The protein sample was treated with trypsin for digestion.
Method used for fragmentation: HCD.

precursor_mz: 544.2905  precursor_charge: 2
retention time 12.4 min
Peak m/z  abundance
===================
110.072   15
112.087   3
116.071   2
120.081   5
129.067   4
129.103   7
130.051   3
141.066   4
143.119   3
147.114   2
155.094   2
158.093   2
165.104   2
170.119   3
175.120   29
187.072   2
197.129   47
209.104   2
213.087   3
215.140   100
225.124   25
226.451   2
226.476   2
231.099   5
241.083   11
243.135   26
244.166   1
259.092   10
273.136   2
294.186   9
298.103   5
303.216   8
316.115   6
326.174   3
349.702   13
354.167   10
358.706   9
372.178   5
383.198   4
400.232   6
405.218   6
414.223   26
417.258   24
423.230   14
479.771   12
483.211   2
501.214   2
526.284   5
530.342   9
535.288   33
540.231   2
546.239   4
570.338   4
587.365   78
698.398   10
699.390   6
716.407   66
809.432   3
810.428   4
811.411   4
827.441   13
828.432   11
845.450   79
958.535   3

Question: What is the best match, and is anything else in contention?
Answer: {"ELEEGINKR": "99%"}

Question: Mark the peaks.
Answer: 112.087 -> Imm-R-NH3, 158.093 -> y1-NH3, 175.120 -> y1, 187.072 -> int. EG, 215.140 -> a2, 225.124 -> b2-H2O, 231.099 -> int. EE-CO, 241.083 -> int. EE-H2O, 243.135 -> b2, 259.092 -> int. EE, 294.186 -> y5^2+, 298.103 -> int. EEG-H2O, 303.216 -> y2, 316.115 -> int. EEG, 349.702 -> y6-H2O^2+, 354.167 -> b3-H2O, 358.706 -> y6^2+, 372.178 -> b3, 400.232 -> y3-NH3, 414.223 -> y7-H2O^2+, 417.258 -> y3, 423.230 -> y7^2+, 479.771 -> y8^2+, 483.211 -> b4-H2O, 530.342 -> y4, 535.288 -> precursor-H2O^2+, 540.231 -> b5-H2O, 570.338 -> y5-NH3, 587.365 -> y5, 698.398 -> y6-H2O, 716.407 -> y6, 827.441 -> y7-H2O, 845.450 -> y7, 958.535 -> y8

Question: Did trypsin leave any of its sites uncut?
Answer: Count: 1. Location: after K8.

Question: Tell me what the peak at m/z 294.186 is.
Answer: What appears at m/z 294.186 is y5^2+, namely the last 5 residues (GINKR), charge 2+.

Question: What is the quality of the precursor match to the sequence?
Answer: Theoretical m/z = 544.2907, thus error = -0.5 ppm.